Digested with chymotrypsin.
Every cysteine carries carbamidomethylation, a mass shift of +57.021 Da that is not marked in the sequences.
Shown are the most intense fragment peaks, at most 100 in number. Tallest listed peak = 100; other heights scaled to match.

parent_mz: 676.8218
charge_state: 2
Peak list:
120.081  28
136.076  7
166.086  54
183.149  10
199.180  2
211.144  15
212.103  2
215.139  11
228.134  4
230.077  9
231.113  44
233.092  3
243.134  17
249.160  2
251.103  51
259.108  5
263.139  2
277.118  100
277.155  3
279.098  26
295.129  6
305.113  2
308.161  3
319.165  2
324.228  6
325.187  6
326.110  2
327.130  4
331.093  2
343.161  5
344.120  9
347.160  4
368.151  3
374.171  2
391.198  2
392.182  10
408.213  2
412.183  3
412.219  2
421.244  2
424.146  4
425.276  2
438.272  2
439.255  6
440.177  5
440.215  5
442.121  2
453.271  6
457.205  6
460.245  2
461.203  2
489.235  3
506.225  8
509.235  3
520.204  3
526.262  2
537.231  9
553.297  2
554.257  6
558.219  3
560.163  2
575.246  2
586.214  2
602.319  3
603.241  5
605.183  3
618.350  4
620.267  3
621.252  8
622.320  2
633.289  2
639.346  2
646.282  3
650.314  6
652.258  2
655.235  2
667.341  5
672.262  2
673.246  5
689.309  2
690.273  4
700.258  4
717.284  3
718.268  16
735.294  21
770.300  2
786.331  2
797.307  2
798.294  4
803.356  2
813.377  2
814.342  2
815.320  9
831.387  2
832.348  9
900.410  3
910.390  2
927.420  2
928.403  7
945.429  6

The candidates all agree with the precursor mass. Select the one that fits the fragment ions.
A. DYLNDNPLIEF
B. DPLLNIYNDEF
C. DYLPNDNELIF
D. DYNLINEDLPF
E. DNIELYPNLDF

A: DYLNDNPLIEF. Per candidate, the matched b and y ions number 11 for A, 4 for B, 5 for C, 4 for D and 3 for E.

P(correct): 0.99
Ion assignments:
y2-H2O	277.118
y1	166.086
a2	251.103
immonium F	120.081
b2	279.098
b6	735.294
internal IE	243.134
b6-NH3	718.268
internal PL	211.144
internal IE-CO	215.139
internal PL-CO	183.149
b3	392.182
b7-NH3	815.320
internal NDN	344.120
b7	832.348
internal ND	230.077
b5	621.252
b4	506.225
b8-NH3	928.403
immonium Y	136.076
internal NPL	325.187
y2	295.129
internal PLIE	453.271
internal PLI	324.228
internal LNDN	457.205
b8	945.429
b5-H2O	603.241
internal LND	343.161
internal DNPL	440.215
internal DNP	327.130
internal LN	228.134
y5	618.350
internal YL	277.155
b6-H2O	717.284
y3	408.213
internal NP	212.103
b3-H2O	374.171
internal YL-CO	249.160
internal YLN	391.198
internal NPLI	438.272
b8-H2O	927.420
b7-H2O	814.342